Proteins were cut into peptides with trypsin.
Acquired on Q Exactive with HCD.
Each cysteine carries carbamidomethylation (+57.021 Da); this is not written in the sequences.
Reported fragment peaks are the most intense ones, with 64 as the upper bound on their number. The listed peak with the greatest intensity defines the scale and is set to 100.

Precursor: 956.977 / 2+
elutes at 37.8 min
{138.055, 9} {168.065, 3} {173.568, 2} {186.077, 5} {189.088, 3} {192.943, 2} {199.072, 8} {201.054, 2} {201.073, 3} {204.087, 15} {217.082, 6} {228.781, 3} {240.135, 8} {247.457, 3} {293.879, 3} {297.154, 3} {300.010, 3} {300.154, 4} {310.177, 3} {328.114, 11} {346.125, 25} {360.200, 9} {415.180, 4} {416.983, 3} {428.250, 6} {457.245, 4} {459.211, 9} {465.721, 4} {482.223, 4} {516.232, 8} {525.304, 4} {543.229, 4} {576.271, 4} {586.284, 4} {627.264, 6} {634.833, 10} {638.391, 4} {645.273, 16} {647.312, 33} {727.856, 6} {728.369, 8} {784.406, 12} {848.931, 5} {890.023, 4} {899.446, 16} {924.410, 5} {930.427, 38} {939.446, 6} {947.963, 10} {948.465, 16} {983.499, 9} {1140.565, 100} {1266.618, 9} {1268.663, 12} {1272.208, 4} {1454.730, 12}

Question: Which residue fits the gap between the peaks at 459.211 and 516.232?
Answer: Subtraction gives 57.021, which matches the residue mass of glycine (G) (57.021).

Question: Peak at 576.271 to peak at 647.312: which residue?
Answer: The difference is 71.041, which corresponds to alanine (A), residue mass 71.037.

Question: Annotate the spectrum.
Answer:
a2: 189.088
b2-H2O: 199.072
b2: 217.082
int. ELG: 300.154
b3-H2O: 328.114
b3: 346.125
y3: 360.200
int. LGEK: 428.250
b4: 459.211
y9++: 465.721
b5: 516.232
y5: 576.271
b6-H2O: 627.264
y12++: 634.833
b6: 645.273
y6: 647.312
y14++: 727.856
y15++: 784.406
y16++: 848.931
y17++: 899.446
y9: 930.427
prec-H2O++: 947.963
prec-NH3++: 948.465
b9: 983.499
y11: 1140.565
b12: 1266.618
y12: 1268.663
y14: 1454.730

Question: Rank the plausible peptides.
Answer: DTELGEKPLPADASEQGR
Estimated probability: 99%
Other contenders: -

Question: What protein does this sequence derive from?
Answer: Microtubule-associated protein 1A (Map1a, Q9QYR6), residues 551 to 568.

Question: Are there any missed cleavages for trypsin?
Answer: Zero missed sites.